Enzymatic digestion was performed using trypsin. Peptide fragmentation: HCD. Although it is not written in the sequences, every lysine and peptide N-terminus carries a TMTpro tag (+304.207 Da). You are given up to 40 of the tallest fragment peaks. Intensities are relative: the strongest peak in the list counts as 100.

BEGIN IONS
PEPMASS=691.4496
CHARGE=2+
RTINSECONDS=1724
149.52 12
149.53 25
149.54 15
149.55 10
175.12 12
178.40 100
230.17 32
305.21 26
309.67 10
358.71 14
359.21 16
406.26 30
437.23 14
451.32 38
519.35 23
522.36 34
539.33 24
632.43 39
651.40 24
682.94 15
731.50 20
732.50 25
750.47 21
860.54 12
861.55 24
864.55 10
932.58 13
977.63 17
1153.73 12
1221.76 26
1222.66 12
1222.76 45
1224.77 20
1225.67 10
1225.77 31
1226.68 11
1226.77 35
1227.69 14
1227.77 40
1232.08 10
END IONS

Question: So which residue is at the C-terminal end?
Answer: That is lysine (K).

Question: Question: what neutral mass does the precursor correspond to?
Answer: Multiplying (m/z − 1.00728) by 2 gives a neutral mass of 1380.885 Da.

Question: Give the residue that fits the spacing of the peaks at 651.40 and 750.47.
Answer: The residue matching the gap of 99.07 is valine (V), residue mass 99.07.

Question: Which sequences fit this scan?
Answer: TLLVEAK, probability 0.99

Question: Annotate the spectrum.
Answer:
- b3, 632.43
- y1, 451.32
- y2, 522.36
- b1, 406.26
- cleaved tag, 305.21
- y3, 651.40
- b2, 519.35
- y4, 750.47
- b4, 731.50
- precursor-NH3²⁺, 682.94
- b5, 860.54

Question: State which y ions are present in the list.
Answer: y1, y2, y3 and y4.